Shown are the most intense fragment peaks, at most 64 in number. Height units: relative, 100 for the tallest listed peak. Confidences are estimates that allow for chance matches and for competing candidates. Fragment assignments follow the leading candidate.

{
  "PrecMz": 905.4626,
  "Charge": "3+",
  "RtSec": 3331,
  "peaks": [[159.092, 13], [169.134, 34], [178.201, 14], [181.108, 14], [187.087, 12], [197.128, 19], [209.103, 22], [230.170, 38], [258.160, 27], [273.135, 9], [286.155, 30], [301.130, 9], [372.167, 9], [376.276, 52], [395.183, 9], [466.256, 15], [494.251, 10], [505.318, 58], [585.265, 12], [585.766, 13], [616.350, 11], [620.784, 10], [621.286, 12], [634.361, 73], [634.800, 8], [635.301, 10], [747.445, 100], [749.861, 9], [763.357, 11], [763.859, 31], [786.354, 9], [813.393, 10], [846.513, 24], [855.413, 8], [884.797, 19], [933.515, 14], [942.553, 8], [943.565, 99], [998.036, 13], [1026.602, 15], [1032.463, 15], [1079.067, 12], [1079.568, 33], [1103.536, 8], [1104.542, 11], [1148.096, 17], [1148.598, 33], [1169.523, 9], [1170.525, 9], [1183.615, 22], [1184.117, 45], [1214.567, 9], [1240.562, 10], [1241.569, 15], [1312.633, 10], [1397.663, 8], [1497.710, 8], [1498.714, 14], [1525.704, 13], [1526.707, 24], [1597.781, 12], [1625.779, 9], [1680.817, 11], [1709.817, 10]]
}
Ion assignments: 376.28 [y1+ +K[TMT6plex]]; 505.32 [y2+ +E]; 634.36 [y3+ +E]; 747.45 [y4+ +L]; 846.51 [y5+ +V]; 943.57 [y6+ +P]; 286.16 [b2+ +VW]; 494.25 [b4+ +AH]; 786.35 [b6+ +YE]; 1525.70 [b12+]; 763.36 [b12++]; 616.35 [y3-H2O+]; 1026.60 [y7-CH4SO+]; 258.16 [a2+]; 466.26 [a4+]; 1497.71 [a12+]; 169.13 [int(PV-CO)]; 181.11 [int(AH-CO)]; 197.13 [int(PV)]; 209.10 [int(AH)]; 273.14 [int(HY-CO)]; 301.13 [int(HY)]; 372.17 [int(AHY)]; 395.18 [int(WAH)]; 159.09 [immonium W]; 230.17 [tag ion]; 1498.71 [a12+ M+1]; 1526.71 [b12+ M+1]
Candidate sequences: {"VWAHYEERPVEEVM[Oxidation]PVLEEK[TMT6plex]": "secure"}
Calculated mass: 2713.3624 Da | Matched intensity: 60% | Bond coverage: 10 of 19 | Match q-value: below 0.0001 | Protein match: Staphylococcal nuclease domain-containing protein 1 (Snd1, Q78PY7) | Location: 657-676 | Taxon: Mus musculus | Measured neutral mass: 2713.366 Da | Stretches of unproven order: V1-W2, A3-H4, Y5-E6, E7-E12, V13-M14

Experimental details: Sample species: Mus musculus. Digestion was done with trypsin. Instrument = Orbitrap Fusion Lumos; fragmentation = HCD.